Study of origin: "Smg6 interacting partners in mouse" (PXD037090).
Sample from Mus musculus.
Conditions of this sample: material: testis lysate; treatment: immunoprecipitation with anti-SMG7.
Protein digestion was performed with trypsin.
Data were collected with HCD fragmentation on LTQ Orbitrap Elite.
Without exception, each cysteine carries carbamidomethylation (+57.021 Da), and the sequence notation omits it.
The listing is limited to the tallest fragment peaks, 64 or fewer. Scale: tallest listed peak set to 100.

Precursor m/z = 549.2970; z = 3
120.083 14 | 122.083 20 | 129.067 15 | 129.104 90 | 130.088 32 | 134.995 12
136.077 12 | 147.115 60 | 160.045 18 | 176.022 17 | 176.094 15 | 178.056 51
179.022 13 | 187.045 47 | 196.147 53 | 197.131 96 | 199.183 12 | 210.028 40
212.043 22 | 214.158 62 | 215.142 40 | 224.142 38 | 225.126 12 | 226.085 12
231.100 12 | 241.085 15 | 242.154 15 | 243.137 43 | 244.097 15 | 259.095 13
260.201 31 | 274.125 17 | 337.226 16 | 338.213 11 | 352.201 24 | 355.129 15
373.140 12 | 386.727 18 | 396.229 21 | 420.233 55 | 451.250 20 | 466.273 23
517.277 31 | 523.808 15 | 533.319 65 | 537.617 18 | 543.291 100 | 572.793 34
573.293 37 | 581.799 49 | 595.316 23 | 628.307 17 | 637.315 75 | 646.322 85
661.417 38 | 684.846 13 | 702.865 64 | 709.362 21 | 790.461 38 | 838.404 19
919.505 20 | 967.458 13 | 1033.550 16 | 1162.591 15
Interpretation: QLLEENEEKLCIK
Assignment confidence: 90%
Elemental formula: C70H120N18O25S; Theoretical neutral mass: 1644.8393 Da; Matched intensity: 72%; Cleavages seen: 11 of 12; Protein match: Inositol 1,4,5-trisphosphate-gated calcium channel ITPR1 (Itpr1, P11881); Protein positions: 1661-1673; Neutral mass: 1644.869 Da; Order not shown by the fragments: Q1-L2
Assignments: 147.12: y1 | 260.20: y2 | 420.23: y3 | 533.32: y4 | 661.42: y5 | 790.46: y6 | 919.51: y7 | 1033.55: y8 | 517.28: y8(2+) | 1162.59: y9 | 581.80: y9(2+) | 646.32: y10(2+) | 702.87: y11(2+) | 242.15: b2 | 129.10: y1-18 | 130.09: y1-17 | 386.73: y6-18(2+) | 451.25: y7-18(2+) | 572.79: y9-18(2+) | 573.29: y9-17(2+) | 637.32: y10-18(2+) | 224.14: b2-18 | 225.13: b2-17 | 337.23: b3-18 | 338.21: b3-17 | 466.27: b4-18 | 595.32: b5-18 | 709.36: b6-18 | 838.40: b7-18 | 967.46: b8-18 | 214.16: a2 | 543.29: precursor-18(3+) | 215.14: LE-28 internal | 226.09: EN-18 internal | 231.10: EE-28 internal | 241.09: EE-18 internal | 243.14: LE internal | 244.10: EN internal | 259.10: EE internal | 274.13: LC internal | 355.13: EEN-18 internal | 373.14: EEN internal